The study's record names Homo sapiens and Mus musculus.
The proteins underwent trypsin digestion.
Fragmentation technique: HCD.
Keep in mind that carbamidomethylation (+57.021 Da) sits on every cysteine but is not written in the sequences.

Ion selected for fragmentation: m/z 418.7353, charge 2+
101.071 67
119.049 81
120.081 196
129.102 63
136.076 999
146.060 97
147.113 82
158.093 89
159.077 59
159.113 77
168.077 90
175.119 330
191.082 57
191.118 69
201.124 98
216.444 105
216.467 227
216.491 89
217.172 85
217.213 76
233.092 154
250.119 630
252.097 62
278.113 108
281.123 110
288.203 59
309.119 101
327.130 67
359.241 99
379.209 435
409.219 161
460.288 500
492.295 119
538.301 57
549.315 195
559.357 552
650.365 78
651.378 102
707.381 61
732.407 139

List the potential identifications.
NYVTAIR 99%

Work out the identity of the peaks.
* 175.119 = y1
* 288.203 = y2
* 359.241 = y3
* 460.288 = y4
* 559.357 = y5
* 278.113 = b2
* 158.093 = y1-NH3
* 250.119 = a2
* 201.124 = int VT
* 136.076 = immonium Y

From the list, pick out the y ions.
y1, y2, y3, y4 and y5.